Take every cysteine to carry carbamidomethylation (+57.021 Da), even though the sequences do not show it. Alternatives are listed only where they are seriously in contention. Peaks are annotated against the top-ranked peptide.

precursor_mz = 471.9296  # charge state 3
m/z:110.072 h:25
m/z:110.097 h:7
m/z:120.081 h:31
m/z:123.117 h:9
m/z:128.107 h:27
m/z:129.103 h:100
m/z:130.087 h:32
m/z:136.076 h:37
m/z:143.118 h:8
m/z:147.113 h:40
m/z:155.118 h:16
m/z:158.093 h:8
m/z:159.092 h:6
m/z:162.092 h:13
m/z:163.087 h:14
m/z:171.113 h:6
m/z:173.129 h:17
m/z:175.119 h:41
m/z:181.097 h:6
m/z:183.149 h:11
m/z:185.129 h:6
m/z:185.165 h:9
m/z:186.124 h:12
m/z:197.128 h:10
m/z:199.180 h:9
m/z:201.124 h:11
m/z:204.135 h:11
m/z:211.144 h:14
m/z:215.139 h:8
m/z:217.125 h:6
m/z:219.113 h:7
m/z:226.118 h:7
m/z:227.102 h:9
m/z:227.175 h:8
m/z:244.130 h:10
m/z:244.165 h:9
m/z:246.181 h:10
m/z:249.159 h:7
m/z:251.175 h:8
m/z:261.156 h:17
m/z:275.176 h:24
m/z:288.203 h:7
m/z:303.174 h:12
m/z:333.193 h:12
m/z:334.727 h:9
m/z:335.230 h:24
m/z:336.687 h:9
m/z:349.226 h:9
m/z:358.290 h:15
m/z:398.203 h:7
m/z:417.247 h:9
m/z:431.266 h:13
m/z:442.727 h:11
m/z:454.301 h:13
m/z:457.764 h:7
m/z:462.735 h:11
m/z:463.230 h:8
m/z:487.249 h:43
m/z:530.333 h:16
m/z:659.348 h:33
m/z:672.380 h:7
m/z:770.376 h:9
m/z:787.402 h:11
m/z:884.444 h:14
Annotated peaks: 147.113 y1, 261.156 y2, 487.249 y4, 244.130 y4 2+, 336.687 y6 2+, 787.402 y7, 884.444 y8, 442.727 y8 2+, 303.174 b2, 431.266 b3, 530.333 b4, 129.103 y1-H2O, 130.087 y1-NH3, 770.376 y7-NH3, 275.176 a2, 398.203 internal PDGK, 136.076 imm. Y
Possible identities: {"(+26)-LYKVPDGKPENK": "85%", "something unlisted": "15%"}
Theoretical neutral mass: 1412.7664 Da; Precursor error: +0.4 ppm; Intensity explained: 42%; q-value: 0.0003; Species: Mus musculus; Neutral mass: 1412.767 Da

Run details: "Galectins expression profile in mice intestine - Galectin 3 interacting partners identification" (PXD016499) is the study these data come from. Taxonomy: Mus musculus. Recorded for this sample: strain: C57BL/6; material: jejunum enterocytes. Proteins were digested with trypsin. The method of fragmentation was HCD.